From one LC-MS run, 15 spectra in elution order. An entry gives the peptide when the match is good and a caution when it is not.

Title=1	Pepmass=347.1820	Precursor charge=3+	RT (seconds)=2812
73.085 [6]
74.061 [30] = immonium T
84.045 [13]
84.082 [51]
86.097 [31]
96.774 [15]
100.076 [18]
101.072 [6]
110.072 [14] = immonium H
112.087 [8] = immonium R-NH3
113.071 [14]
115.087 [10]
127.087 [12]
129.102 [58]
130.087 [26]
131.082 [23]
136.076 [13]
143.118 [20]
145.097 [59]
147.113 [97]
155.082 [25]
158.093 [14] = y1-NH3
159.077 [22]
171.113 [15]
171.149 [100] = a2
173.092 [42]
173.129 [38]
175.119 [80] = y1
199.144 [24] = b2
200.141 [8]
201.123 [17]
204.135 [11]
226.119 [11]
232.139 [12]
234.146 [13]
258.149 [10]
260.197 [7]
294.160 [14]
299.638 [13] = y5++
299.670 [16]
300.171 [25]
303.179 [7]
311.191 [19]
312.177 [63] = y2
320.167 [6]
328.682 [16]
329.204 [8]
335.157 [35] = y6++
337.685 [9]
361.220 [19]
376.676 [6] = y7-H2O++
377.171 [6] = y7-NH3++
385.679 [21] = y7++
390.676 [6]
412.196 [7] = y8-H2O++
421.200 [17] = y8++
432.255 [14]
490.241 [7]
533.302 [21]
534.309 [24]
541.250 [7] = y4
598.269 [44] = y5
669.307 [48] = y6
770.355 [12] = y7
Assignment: VVATAGNDHR
ID confidence: near certain
Chemical formula: C42H70N16O15; Monoisotopic mass: 1038.5207 Da; Stretches of unproven order: N7-D8

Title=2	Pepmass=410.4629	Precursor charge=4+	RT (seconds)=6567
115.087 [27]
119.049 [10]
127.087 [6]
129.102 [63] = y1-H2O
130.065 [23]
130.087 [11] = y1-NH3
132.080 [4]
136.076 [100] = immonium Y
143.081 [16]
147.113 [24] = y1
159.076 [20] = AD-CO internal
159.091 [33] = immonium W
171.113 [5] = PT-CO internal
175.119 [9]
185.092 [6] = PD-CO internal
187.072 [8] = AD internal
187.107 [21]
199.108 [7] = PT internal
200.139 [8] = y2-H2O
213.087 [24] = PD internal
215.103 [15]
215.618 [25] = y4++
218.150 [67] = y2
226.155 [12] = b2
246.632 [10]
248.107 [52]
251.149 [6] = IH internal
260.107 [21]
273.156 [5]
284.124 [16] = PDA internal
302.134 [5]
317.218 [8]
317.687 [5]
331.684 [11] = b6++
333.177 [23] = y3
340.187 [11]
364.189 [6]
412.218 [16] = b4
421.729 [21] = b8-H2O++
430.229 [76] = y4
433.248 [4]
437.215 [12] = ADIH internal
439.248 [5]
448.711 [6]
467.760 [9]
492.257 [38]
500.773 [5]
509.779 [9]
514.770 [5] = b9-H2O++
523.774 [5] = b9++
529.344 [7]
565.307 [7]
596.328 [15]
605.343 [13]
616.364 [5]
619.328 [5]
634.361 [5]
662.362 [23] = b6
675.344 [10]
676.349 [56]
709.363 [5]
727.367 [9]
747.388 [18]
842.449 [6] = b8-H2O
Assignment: PKADIHPTWYPDAK
ID confidence: likely
Also possible: AKPDIHPTWYPDAK (long shot)

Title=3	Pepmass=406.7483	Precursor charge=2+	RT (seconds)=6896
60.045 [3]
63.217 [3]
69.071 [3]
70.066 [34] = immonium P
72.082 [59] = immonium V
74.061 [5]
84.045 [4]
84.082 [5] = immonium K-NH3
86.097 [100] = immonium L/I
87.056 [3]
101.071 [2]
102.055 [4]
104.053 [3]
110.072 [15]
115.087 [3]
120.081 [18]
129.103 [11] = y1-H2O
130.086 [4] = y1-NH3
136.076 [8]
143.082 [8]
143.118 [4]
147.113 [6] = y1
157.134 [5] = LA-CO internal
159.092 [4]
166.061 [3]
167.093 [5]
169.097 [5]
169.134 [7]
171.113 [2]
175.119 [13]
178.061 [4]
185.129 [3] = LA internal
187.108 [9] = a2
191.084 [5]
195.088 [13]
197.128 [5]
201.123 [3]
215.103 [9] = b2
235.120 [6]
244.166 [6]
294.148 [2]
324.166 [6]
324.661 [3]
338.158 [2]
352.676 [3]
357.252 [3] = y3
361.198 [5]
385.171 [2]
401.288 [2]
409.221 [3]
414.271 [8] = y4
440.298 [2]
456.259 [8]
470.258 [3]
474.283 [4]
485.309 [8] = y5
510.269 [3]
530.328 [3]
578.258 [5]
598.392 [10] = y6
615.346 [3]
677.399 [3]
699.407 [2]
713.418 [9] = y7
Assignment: VDLAGPLK
ID confidence: very likely
Chemical formula: C37H65N9O11; Monoisotopic mass: 811.4804 Da; Stretches of unproven order: P6-L7

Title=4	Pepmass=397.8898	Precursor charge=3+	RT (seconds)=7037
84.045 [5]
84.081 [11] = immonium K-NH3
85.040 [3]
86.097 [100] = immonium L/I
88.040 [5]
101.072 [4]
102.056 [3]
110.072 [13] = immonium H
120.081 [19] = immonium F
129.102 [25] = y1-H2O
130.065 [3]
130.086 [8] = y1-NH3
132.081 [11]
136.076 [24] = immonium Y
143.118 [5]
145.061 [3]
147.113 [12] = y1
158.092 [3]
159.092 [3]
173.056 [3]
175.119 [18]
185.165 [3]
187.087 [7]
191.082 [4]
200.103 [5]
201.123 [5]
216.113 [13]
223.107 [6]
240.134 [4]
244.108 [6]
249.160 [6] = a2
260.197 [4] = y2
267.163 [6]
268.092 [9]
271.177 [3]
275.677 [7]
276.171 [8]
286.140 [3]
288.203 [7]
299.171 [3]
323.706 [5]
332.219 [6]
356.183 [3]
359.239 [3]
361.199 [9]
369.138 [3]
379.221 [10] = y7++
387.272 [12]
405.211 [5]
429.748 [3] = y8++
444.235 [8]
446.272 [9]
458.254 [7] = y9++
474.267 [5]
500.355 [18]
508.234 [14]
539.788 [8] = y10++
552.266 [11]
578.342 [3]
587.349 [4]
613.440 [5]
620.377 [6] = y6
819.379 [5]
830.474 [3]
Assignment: IYGTHAAAFLK
ID confidence: very likely
Chemical formula: C57H86N14O14; Monoisotopic mass: 1190.6448 Da; Stretches of unproven order: A6-F9

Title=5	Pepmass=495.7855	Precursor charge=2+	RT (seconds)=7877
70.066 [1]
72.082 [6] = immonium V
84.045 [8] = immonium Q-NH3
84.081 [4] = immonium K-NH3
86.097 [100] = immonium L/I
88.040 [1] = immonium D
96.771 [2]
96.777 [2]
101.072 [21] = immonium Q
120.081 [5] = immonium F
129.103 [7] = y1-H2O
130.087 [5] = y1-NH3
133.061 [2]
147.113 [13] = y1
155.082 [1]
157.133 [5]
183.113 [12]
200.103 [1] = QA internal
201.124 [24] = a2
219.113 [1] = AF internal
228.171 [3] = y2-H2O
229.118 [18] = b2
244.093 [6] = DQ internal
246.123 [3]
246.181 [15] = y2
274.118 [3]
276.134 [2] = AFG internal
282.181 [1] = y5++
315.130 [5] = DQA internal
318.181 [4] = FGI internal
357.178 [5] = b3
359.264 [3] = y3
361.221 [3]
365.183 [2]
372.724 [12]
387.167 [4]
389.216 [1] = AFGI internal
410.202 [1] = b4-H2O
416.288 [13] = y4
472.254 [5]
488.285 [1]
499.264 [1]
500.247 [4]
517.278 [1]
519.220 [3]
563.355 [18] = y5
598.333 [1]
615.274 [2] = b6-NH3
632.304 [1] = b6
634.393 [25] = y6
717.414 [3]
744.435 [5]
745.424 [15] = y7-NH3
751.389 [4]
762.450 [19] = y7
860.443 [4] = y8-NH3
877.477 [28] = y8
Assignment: LDQAFGIVK
ID confidence: near certain
Chemical formula: C46H75N11O13; Monoisotopic mass: 989.5546 Da; Stretches of unproven order: none

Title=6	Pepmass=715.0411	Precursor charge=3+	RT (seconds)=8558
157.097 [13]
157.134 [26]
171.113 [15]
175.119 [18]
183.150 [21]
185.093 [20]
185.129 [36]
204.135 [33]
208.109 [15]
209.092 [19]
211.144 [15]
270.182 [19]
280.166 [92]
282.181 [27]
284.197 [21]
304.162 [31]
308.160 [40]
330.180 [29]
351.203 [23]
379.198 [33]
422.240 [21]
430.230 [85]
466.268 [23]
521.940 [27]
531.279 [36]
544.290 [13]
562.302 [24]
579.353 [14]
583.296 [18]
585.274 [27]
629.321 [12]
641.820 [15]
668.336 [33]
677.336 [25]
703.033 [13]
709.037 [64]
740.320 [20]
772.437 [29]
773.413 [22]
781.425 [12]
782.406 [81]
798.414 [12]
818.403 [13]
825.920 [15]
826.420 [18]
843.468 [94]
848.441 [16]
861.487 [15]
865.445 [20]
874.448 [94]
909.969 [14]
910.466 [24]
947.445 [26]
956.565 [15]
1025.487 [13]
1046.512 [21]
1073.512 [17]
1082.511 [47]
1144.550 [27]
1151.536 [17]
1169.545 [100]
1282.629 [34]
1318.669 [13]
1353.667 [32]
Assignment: none found

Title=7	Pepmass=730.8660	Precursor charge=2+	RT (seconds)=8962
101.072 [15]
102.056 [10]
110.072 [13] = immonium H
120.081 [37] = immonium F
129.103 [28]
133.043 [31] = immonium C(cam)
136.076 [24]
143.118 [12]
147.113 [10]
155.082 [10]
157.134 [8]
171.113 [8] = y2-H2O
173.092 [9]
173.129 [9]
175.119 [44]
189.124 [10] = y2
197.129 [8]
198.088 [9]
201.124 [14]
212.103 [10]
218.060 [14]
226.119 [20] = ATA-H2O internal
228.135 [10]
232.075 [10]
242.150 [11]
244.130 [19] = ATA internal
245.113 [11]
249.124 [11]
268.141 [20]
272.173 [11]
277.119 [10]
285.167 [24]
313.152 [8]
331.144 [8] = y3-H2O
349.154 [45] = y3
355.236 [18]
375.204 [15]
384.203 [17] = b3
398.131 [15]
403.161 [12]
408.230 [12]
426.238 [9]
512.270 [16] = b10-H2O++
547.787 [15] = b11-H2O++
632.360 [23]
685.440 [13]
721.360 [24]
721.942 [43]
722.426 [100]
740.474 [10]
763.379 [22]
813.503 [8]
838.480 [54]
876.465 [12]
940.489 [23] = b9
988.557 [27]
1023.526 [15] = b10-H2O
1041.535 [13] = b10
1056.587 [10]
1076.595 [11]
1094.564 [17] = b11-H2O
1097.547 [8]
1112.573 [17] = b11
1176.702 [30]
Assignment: VFHPTSSLATAC[Carbamidomethyl]GL
ID confidence: very likely
Chemical formula: C64H101N17O20S; Monoisotopic mass: 1459.7129 Da; Stretches of unproven order: V1-H3, P4-A9, G13-L14

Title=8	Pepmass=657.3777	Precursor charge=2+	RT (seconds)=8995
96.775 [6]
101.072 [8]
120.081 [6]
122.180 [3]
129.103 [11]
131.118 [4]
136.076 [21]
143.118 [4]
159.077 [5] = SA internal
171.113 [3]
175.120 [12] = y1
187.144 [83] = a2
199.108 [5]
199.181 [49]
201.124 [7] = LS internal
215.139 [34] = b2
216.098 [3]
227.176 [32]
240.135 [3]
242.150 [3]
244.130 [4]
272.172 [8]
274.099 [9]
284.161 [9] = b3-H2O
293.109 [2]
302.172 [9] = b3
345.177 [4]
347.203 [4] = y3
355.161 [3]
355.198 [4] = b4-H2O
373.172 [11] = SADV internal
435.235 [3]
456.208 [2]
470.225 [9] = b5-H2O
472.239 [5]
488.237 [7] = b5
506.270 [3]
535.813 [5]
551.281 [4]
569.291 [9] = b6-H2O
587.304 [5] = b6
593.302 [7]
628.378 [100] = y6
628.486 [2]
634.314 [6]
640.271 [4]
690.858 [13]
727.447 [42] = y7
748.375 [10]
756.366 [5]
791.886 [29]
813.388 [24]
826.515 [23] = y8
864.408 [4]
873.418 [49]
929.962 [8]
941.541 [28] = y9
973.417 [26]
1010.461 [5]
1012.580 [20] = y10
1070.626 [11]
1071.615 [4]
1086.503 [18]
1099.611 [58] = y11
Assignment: TLSADVVPALTAR
ID confidence: near certain
Chemical formula: C57H100N16O19; Monoisotopic mass: 1312.7351 Da; Stretches of unproven order: T1-L2, P8-L10, T11-A12

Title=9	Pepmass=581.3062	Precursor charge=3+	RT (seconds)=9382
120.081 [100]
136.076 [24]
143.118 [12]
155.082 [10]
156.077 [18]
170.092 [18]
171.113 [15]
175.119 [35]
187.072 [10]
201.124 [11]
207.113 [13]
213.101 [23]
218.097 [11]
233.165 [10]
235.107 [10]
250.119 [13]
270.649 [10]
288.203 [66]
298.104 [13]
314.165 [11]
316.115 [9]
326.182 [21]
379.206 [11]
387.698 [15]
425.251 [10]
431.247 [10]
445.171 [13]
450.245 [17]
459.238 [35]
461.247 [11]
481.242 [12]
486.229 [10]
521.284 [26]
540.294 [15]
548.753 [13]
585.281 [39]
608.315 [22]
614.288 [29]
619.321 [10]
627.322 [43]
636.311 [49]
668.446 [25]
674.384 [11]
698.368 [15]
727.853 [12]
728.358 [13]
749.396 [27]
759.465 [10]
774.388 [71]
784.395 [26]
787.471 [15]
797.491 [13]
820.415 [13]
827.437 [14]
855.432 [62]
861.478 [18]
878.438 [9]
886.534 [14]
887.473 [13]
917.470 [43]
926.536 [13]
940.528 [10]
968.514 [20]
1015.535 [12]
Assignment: no peptide assigned

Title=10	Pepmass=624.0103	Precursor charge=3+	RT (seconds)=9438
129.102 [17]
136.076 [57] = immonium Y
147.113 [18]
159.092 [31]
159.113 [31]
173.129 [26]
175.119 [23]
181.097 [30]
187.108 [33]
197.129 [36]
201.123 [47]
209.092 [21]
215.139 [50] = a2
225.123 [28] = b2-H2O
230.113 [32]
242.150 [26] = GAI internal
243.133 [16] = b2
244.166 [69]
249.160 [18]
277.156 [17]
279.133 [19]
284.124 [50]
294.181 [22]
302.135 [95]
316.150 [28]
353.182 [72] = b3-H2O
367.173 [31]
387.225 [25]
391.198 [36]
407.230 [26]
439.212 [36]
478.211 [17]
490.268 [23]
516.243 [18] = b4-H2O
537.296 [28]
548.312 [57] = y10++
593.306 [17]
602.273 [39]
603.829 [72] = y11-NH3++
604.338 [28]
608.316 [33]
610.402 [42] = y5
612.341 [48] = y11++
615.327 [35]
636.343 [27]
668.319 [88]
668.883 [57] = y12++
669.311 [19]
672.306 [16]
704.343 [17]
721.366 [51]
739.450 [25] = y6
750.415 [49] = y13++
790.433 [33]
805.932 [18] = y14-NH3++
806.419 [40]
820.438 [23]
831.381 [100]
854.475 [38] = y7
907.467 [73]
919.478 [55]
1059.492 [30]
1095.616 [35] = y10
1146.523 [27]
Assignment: ELQYLQGAIDEPKRPL
ID confidence: near certain
Chemical formula: C84H136N22O26; Monoisotopic mass: 1868.9996 Da; Stretches of unproven order: E1-L2, G7-I9, P12-L16

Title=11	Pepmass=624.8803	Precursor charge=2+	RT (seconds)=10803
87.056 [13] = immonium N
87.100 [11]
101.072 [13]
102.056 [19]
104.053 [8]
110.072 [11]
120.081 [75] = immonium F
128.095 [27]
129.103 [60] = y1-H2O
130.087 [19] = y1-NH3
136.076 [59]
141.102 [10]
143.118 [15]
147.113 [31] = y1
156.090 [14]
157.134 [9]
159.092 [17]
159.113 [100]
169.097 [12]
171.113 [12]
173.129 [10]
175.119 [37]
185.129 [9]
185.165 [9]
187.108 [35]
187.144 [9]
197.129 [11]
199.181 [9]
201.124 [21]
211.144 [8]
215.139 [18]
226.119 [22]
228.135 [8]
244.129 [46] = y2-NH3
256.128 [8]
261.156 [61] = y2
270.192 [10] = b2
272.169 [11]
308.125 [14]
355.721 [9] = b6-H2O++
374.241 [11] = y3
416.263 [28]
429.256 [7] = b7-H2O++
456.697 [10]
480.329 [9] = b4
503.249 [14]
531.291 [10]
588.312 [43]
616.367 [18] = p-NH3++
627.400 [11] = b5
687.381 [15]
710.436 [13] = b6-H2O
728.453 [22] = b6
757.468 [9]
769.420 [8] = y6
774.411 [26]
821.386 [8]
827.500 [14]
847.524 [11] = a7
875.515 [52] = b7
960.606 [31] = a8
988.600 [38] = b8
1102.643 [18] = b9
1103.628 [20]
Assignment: RIPIFTFINK
ID confidence: near certain
Chemical formula: C61H97N15O13; Monoisotopic mass: 1247.7390 Da; Stretches of unproven order: R1-I2, P3-I4

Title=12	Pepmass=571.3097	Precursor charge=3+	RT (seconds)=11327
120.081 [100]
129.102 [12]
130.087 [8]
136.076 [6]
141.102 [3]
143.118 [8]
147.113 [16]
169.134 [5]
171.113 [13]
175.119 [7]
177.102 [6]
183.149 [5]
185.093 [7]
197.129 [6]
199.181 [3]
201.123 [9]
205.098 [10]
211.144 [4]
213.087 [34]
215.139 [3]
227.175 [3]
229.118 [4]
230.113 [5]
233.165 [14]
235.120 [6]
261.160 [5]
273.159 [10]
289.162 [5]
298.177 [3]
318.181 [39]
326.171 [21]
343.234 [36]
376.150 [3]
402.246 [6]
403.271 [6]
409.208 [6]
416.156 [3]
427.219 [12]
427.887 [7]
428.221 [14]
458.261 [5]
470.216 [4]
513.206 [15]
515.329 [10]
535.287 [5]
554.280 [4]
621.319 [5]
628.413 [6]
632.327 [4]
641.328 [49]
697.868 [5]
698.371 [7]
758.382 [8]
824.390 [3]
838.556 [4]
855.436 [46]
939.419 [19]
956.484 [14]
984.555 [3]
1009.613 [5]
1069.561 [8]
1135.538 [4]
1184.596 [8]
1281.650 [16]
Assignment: no confident match

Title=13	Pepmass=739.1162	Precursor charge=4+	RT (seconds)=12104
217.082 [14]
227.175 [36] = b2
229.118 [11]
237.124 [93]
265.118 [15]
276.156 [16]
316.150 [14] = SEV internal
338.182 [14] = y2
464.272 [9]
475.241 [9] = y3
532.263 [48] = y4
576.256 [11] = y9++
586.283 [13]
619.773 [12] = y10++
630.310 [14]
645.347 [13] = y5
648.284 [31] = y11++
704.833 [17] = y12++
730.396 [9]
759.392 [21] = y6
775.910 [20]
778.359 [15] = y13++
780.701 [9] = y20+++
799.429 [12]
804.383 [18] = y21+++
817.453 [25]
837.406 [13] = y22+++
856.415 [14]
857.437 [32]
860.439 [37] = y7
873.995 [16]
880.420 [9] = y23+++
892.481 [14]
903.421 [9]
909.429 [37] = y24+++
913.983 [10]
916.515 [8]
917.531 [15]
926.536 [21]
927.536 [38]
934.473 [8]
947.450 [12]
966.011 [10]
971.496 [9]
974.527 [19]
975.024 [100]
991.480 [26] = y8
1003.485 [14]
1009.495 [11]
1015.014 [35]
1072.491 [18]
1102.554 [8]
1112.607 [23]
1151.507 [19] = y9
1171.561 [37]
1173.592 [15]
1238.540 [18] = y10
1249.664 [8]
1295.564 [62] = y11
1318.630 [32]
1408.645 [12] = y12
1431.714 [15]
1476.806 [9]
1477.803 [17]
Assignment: LLSEVAGDRIDEVFIGSC[Carbamidomethyl]MTNIGHYR isolated at M+1
ID confidence: near certain
Chemical formula: C127H202N36O41S2; Monoisotopic mass: 2951.4270 Da; Stretches of unproven order: G7-V13, Y25-R26

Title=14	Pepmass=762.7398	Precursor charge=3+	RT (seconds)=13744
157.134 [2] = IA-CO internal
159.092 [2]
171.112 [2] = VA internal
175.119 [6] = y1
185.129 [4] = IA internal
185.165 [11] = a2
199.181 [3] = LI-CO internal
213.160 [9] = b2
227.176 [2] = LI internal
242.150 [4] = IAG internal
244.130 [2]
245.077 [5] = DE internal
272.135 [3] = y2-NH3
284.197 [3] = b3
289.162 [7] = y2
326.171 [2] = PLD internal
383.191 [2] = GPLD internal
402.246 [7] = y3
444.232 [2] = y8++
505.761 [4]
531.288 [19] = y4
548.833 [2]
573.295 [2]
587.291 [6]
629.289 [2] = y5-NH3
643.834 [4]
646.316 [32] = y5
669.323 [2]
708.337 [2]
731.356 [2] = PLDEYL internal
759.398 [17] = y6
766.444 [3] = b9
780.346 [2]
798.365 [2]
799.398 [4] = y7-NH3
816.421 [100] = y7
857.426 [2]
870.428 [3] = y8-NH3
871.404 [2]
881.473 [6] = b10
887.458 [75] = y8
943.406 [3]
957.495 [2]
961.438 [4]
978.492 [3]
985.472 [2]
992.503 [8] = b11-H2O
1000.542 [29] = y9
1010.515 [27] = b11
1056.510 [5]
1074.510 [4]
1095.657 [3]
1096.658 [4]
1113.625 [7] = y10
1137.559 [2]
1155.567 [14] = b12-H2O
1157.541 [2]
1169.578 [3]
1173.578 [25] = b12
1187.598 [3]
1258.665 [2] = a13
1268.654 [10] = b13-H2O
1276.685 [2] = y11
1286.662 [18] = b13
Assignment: LVAGGTGPLDEYLIAGLDEINR
ID confidence: near certain
Chemical formula: C101H164N26O34; Monoisotopic mass: 2285.1903 Da; Stretches of unproven order: L1-V2, G4-L9

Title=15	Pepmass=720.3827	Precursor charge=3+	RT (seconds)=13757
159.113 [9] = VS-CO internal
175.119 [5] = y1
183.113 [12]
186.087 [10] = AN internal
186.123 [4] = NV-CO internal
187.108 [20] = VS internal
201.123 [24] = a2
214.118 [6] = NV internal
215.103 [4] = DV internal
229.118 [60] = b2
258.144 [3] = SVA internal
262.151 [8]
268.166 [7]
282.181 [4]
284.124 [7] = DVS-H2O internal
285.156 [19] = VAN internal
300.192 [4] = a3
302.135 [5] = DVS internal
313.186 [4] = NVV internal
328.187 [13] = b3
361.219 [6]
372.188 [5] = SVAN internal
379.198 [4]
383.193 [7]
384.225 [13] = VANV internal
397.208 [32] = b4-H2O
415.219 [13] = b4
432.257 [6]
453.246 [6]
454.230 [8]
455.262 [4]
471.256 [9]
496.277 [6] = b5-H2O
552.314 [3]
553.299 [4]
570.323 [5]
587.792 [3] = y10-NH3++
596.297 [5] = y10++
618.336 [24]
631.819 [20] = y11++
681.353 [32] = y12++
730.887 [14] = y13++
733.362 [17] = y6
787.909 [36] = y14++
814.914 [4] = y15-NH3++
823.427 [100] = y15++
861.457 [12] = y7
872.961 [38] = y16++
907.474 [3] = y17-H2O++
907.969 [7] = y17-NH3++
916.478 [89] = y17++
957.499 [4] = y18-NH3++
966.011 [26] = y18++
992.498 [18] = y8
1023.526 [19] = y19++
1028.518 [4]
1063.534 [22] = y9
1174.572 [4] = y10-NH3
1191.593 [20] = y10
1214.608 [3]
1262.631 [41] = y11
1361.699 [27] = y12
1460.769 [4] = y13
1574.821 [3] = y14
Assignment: LDVSVANVVAQAMKE[Methyl]WATGR
ID confidence: likely

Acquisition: The digestion used trypsin. Tandem mass spectra were obtained on Q Exactive by means of HCD fragmentation.